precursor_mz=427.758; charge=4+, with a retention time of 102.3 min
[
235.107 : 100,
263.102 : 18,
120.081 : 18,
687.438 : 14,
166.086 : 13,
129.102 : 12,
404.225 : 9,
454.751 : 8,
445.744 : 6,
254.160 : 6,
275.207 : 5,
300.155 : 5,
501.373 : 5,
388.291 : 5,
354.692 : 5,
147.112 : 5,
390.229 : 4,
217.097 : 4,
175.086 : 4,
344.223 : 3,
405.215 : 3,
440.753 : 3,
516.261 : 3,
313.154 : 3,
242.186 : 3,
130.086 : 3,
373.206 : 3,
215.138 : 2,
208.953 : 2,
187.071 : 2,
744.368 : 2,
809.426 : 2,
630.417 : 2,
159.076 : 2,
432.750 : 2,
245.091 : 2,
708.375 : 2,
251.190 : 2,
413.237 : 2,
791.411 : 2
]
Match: RPKPGGDVTIGELLKK, 99%
Modifications: none; Chemical formula: C76H134N22O22; Share of listed intensity explained: 33%; Bond coverage: 10 of 15
Annotation: 147.112: y1; 275.207: y2; 388.291: y3; 501.373: y4; 251.190: y4++; 630.417: y5; 687.438: y6; 344.223: y6++; 254.160: b2; 708.375: b7; 354.692: b7++; 404.225: b8++; 454.751: b9++; 129.102: y1-H2O; 130.086: y1-NH3; 445.744: b9-H2O++; 300.155: int(IGE); 413.237: int(IGEL)

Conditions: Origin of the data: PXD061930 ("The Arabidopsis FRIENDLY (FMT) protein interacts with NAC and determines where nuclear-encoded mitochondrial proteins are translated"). Derived from Arabidopsis thaliana. Sample details: material: seedlings; time: 8 days growth, 6 h biotin labelling; medium: liquid medium; extract: streptavidin-purified biotinylated proteins, on-bead trypsin digest. The sample was digested using trypsin. Instrument | Q Exactive Plus.